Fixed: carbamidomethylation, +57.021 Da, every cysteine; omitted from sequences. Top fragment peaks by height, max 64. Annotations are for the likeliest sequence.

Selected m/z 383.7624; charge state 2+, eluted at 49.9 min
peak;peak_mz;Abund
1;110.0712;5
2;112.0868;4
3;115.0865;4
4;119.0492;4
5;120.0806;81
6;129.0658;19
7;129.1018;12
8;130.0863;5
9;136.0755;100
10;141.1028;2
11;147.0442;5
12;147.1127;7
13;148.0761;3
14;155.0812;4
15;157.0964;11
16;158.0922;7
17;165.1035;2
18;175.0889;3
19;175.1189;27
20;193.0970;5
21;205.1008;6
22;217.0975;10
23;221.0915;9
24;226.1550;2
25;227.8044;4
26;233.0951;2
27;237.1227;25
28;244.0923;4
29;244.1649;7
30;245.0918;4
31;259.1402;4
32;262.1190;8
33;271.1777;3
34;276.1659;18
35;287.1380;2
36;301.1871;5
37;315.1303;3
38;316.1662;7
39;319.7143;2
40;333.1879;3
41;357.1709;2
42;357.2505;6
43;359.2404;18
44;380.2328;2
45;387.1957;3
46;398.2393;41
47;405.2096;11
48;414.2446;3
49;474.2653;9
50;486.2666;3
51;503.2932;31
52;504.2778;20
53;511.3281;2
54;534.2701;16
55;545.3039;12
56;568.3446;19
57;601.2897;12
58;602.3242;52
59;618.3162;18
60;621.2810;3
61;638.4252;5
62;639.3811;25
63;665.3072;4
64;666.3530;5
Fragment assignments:
129.1018	y1-H2O
130.0863	y1-NH3
147.1127	y1
226.1550	b2
319.7143	y6++
357.2505	y3
638.4252	y6
Call: KPALPLK
Reliability: 85%
Alternative assignments: other (15%)
Elemental formula: C37H67N9O8
Calculated monoisotopic mass: 765.5113 Da
Error: -1.3 ppm
Explained intensity: 5%
Bonds covered: 4 of 6
Protein match: CTD small phosphatase-like protein 2 (Ctdspl2, Q8BG15)
Residues: 274-280
Neutral mass: 765.510 Da
Order taken from the database: A3-L4, P5-L6
Probable second peptide in the scan: YGADALR, 2+, precursor 383.20. Ions: y1 175.1189, b2 221.0915, y3 359.2404, y4 474.2653, y5 545.3039, y6 602.3242

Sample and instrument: Source organism: Mus musculus. Proteins were digested with trypsin. For these measurements the instrument was Orbitrap Exploris 480 and fragmentation was done by HCD.